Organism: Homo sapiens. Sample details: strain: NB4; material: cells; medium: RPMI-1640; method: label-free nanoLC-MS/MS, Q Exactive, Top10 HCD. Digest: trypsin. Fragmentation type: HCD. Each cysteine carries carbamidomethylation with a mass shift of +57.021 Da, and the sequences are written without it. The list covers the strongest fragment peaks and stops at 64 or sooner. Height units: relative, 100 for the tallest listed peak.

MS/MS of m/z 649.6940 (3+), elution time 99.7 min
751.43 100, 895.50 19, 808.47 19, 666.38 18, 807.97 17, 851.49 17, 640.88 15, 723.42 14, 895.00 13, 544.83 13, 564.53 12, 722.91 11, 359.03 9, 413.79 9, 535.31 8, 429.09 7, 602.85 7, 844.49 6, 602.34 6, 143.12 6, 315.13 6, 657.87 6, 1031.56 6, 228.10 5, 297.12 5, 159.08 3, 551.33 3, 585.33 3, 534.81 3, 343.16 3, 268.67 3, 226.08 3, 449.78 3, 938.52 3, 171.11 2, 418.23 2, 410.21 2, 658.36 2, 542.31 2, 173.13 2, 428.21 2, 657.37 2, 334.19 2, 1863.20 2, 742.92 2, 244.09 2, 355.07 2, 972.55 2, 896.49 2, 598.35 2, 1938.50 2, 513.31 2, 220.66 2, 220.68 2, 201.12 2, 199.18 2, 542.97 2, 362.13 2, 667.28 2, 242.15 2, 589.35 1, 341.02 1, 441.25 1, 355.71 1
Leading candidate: ASSSLGLQDFDLLRVIGR
Match confidence: 0.99
Mods: none
Molecular formula: C85H143N25O27
Calculated monoisotopic mass: 1946.0585 Da
Mass error: +0.8 ppm
Intensity explained: 71%
Bond coverage: 10 of 17
From protein: Protein kinase C iota type (PRKCI, P41743)
Position in protein: 245-262
Measured neutral mass: 1946.060 Da
Annotated peaks: y13^2 (751.43) | y16^2 isotope (895.50) | y14^2 isotope (808.47) | y11^2 (666.38) | y14^2 (807.97) | y15^2 (851.49) | y12^2 isotope (723.42) | y16^2 (895.00) | y9^2 (544.83) | y12^2 (722.91) | y7^2 (413.79) | y10^2 isotope (602.85) | y10^2 (602.34) | internal LG-CO (143.12) | b4-H2O (315.13) | y11-NH3^2 (657.87) | b3-H2O (228.10) | b2 (159.08) | y17^2 (938.52) | internal LG (171.11) | internal SL-CO (173.13) | b5-H2O (428.21) | y11-H2O^2 (657.37) | y13-NH3^2 (742.92) | internal QD (244.09) | internal SL (201.12) | internal LQ (242.15)